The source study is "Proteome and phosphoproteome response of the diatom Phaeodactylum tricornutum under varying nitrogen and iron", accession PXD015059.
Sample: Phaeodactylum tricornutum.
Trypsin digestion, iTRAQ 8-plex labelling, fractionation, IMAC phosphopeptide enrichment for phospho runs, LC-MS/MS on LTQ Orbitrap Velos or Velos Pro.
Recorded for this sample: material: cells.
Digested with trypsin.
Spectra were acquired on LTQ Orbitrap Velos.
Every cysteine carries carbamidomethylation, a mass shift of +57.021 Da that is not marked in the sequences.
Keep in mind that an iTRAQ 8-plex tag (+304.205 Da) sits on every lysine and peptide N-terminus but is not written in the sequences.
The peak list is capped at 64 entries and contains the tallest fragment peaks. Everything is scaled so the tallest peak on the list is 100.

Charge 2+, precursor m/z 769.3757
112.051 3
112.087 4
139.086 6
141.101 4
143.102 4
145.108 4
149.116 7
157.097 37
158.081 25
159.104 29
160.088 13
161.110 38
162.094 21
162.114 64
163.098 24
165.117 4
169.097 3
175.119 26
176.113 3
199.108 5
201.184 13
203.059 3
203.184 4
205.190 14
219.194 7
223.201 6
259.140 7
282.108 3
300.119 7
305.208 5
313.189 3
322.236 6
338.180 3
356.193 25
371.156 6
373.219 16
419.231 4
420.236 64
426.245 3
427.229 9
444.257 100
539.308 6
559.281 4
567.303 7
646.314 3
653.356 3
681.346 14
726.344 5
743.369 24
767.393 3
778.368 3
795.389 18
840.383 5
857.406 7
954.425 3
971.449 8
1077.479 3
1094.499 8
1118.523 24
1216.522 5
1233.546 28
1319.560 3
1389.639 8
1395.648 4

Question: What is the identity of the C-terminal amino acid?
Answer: Arginine (R)

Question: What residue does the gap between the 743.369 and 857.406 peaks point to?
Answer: Between the peaks lies a gap of 114.037, matching asparagine (N), for which the residue mass is 114.043.

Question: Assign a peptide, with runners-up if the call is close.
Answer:
* DFNNPSDAPTR [99%]

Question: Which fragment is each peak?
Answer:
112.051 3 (unknown)
112.087 4 (immonium R-NH3)
139.086 6 (unknown)
141.101 4 (int. AP-CO)
143.102 4 (unknown)
145.108 4 (unknown)
149.116 7 (unknown)
157.097 37 (unknown)
158.081 25 (unknown)
159.104 29 (unknown)
160.088 13 (unknown)
161.110 38 (unknown)
162.094 21 (unknown)
162.114 64 (unknown)
163.098 24 (unknown)
165.117 4 (unknown)
169.097 3 (int. AP)
175.119 26 (y1)
176.113 3 (unknown)
199.108 5 (int. PT)
201.184 13 (unknown)
203.059 3 (unknown)
203.184 4 (unknown)
205.190 14 (unknown)
219.194 7 (unknown)
223.201 6 (unknown)
259.140 7 (y2-NH3)
282.108 3 (int. PSD-H2O)
300.119 7 (int. PSD)
305.208 5 (unknown)
313.189 3 (unknown)
322.236 6 (unknown)
338.180 3 (unknown)
356.193 25 (y3-NH3)
371.156 6 (int. PSDA)
373.219 16 (y3)
419.231 4 (unknown)
420.236 64 (b1)
426.245 3 (y4-H2O)
427.229 9 (y4-NH3)
444.257 100 (y4)
539.308 6 (a2)
559.281 4 (y5)
567.303 7 (b2)
646.314 3 (y6)
653.356 3 (a3)
681.346 14 (b3)
726.344 5 (y7-NH3)
743.369 24 (y7)
767.393 3 (a4)
778.368 3 (b4-NH3)
795.389 18 (b4)
840.383 5 (y8-NH3)
857.406 7 (y8)
954.425 3 (y9-NH3)
971.449 8 (y9)
1077.479 3 (b7-NH3)
1094.499 8 (b7)
1118.523 24 (y10)
1216.522 5 (unknown)
1233.546 28 (unknown)
1319.560 3 (unknown)
1389.639 8 (unknown)
1395.648 4 (unknown)

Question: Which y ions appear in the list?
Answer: y1, y3, y4, y5, y6, y7, y8, y9 and y10.

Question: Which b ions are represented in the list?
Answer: b1, b2, b3, b4 and b7.

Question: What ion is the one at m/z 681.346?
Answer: For m/z 681.346, the assignment is b3: the first 3 residues (DFN), charge 1+.

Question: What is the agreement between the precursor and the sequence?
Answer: Computed m/z 769.3810, giving -6.9 ppm error.